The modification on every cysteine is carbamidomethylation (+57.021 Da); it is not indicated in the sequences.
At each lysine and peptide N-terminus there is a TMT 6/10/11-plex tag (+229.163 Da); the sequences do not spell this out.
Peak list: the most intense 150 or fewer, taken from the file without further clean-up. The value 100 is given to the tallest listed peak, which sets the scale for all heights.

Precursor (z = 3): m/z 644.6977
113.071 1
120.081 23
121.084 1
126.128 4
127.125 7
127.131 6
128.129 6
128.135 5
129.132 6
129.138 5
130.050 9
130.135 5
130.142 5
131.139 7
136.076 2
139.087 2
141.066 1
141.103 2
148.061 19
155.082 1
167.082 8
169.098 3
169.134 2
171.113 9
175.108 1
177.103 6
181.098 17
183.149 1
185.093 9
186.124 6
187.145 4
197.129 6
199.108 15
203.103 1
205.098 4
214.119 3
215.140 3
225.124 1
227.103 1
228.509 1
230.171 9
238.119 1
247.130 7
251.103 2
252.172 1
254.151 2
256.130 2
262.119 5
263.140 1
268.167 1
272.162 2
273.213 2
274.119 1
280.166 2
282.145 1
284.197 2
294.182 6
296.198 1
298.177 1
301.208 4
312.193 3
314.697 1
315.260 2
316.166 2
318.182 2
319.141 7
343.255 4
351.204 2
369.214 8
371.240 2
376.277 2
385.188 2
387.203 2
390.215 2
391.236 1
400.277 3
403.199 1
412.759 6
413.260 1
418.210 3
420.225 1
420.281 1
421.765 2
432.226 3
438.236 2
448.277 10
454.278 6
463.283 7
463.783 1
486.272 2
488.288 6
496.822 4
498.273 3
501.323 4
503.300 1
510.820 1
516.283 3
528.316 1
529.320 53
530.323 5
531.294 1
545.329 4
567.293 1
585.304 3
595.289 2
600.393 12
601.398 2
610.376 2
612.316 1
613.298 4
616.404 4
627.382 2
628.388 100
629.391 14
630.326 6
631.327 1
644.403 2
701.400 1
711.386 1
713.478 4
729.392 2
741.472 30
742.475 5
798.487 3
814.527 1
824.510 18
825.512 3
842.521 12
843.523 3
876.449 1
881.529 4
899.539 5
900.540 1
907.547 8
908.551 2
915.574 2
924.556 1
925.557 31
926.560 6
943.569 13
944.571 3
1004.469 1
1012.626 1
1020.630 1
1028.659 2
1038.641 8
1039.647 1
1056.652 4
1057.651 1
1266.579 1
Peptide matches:
  LGEVITTIPTIGFNVE 99%
PTMs: only the fixed ones; Monoisotopic mass: 1931.0818 Da; Precursor mass error: -5.5 ppm; Explained intensity: 77%; Bond coverage: 10 of 15; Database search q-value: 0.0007; Cleavage: one end was not made by the enzyme; Order taken from the database: P9-N14
Labelled peaks: 148.061 [y(1)], 247.130 [y(2)], 876.449 [y(8)], 343.255 [b(1)], 400.277 [b(2)], 529.320 [b(3)], 628.388 [b(4)], 741.472 [b(5)], 842.521 [b(6)], 943.569 [b(7)], 1056.652 [b(8)], 130.050 [y(1)-H2O], 610.376 [b(4)-H2O], 824.510 [b(6)-H2O], 925.557 [b(7)-H2O], 1038.641 [b(8)-H2O], 315.260 [a(1)], 501.323 [a(3)], 600.393 [a(4)], 713.478 [a(5)], 814.527 [a(6)], 915.574 [a(7)], 1028.659 [a(8)], 171.113 [internal IG], 175.108 [internal TT-CO], 177.103 [internal GF-CO], 181.098 [internal PT-H2O], 185.093 [internal TT-H2O], 186.124 [internal NV-CO], 187.145 [internal IT-CO], 197.129 [internal IT-H2O], 199.108 [internal PT], 203.103 [internal TT], 205.098 [internal GF], 214.119 [internal NV], 215.140 [internal IT], 254.151 [internal TIG-H2O], 262.119 [internal FN], 272.162 [internal TIG], 294.182 [internal TIP-H2O], 312.193 [internal TIP], 318.182 [internal IGF], 319.141 [internal GFN], 369.214 [internal PTIG], 418.210 [internal GFNV], 432.226 [internal IGFN], 516.283 [internal PTIGF], 630.326 [internal PTIGFN], 120.081 [Imm-F], 230.171 [intact tag], 126.128 [reporter], 127.125 [reporter], 127.131 [reporter], 128.129 [reporter], 128.135 [reporter], 129.132 [reporter], 129.138 [reporter], 130.135 [reporter], 130.142 [reporter], 131.139 [reporter], 121.084 [Imm-F 13C], 530.323 [b(3) 13C], 601.398 [a(4) 13C], 629.391 [b(4) 13C], 631.327 [internal PTIGFN 13C], 742.475 [b(5) 13C], 825.512 [b(6)-H2O 13C], 843.523 [b(6) 13C], 926.560 [b(7)-H2O 13C], 944.571 [b(7) 13C], 1039.647 [b(8)-H2O 13C], 1057.651 [b(8) 13C]

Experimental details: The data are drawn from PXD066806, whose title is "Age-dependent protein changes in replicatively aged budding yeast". The sample was sourced from Saccharomyces cerevisiae. The study asks which nuclear proteins change in abundance in the earliest stages of replicative aging in budding yeast. Nuclei from young daughter cells (about 0-2 generations) and moderately aged mother cells (about 6-7 generations) from mini-chemostat aging devices were compared by TMT proteomics, with 5 biological replicates per group multiplexed together. Cleaved with trypsin. Which instrument? Q Exactive.